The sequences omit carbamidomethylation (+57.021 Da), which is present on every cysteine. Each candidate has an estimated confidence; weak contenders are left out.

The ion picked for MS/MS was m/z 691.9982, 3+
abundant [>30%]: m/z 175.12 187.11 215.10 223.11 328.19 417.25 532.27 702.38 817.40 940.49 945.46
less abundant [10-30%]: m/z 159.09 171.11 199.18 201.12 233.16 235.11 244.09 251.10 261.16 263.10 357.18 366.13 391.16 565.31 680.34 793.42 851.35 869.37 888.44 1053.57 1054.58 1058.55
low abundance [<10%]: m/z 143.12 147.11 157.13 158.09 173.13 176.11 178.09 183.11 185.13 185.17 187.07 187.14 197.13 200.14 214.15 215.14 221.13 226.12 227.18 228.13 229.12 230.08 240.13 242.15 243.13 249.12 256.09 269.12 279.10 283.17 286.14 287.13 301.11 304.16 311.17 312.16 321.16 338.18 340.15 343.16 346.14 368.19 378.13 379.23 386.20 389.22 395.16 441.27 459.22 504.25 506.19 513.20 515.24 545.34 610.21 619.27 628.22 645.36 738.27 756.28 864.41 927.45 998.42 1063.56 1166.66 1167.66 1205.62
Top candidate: SYDFDQLFIGADGIDLER
Estimated probability: 0.99
Mods: none | Error: +1.8 ppm | Explained intensity: 63% | Backbone bonds with an ion: 16 of 17 | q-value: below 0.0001 | From protein: Glucitol operon repressor (VSAL_I2823, B6EN89) | Protein positions: 164-181 | Precursor neutral mass: 2072.973 Da
Assigned peaks: 143.12 -> int IG-CO; 158.09 -> y(1)-NH3; 171.11 -> int IG; 175.12 -> y(1); 187.07 -> int AD; 201.12 -> int ID-CO; 214.15 -> int QL-CO; 215.14 -> int LE-CO; 223.11 -> a(2); 229.12 -> int ID; 233.16 -> int LF-CO; 235.11 -> int DF-CO; 242.15 -> int QL; 243.13 -> int LE; 244.09 -> int DQ; 251.10 -> b(2); 261.16 -> int LF; 263.10 -> int DF; 279.10 -> int YD; 286.14 -> int DGI; 287.13 -> y(2)-NH3; 301.11 -> int GADG; 304.16 -> y(2); 357.18 -> int DQL; 366.13 -> b(3); 378.13 -> int DFD; 389.22 -> int QLF; 391.16 -> int FDQ; 417.25 -> y(3); 504.25 -> int FDQL; 506.19 -> int DFDQ; 513.20 -> b(4); 515.24 -> y(4)-NH3; 532.27 -> y(4); 610.21 -> b(5)-H2O; 628.22 -> b(5); 645.36 -> y(5); 702.38 -> y(6); 738.27 -> b(6)-H2O; 756.28 -> b(6); 817.40 -> y(7); 851.35 -> b(7)-H2O; 869.37 -> b(7); 888.44 -> y(8); 927.45 -> y(9)-H2O; 945.46 -> y(9); 998.42 -> b(8)-H2O; 1058.55 -> y(10); 1205.62 -> y(11)
Looks chimeric with: DVLLFIDNIYR, charge 2, m/z 690.88; its peaks: 215.10 -> b(2); 328.19 -> b(3); 338.18 -> y(2); 441.27 -> b(4); 565.31 -> y(4); 680.34 -> y(5); 793.42 -> y(6); 940.49 -> y(7); 1053.57 -> y(8); 1166.66 -> y(9)

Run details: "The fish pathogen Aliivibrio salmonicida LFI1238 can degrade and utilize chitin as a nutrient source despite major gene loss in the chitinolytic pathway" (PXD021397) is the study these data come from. Species sampled: Aliivibrio salmonicida LFI1238. Sample details: strain: LFI1238; medium: minimal medium with 1% beta-chitin as sole carbon source; time: mid-exponential phase. Protease for the digest: trypsin. Run on Q Exactive, fragmented with HCD.